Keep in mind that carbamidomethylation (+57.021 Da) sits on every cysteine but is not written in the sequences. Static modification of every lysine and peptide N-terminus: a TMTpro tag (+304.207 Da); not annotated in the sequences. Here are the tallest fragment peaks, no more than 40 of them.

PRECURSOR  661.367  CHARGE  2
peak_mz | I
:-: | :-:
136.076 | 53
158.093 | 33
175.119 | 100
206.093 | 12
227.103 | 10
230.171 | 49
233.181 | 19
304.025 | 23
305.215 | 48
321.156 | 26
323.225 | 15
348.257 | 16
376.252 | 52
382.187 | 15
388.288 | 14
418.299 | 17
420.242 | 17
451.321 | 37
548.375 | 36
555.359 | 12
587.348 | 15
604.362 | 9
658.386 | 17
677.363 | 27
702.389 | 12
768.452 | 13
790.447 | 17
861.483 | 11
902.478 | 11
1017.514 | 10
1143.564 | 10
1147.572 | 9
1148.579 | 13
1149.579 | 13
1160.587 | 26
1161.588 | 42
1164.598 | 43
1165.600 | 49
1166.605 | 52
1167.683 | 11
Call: PSMGLAANTR [99%]
Calculated mass: 1320.7145 Da; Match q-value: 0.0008; From protein: Monocarboxylate transporter 1 (Slc16a1, P53987); Taxon: Rattus norvegicus; Observed mass: 1320.719 Da; Order not fixed by the main ion series: P1-M3, A7-T9
Peak identities:
ion	m/z
y1	175.119
y7	702.389
b4	677.363
b5	790.447
b6	861.483
y1-NH3	158.093
tag ion	305.215

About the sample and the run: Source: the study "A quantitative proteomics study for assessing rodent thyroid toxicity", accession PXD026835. Species sampled: Rattus norvegicus. The sample: strain: Wistar (RjHan:WI), male; material: liver; fraction: 1. The peptides come from proteins digested with trypsin. Data were collected with HCD fragmentation on Q Exactive HF.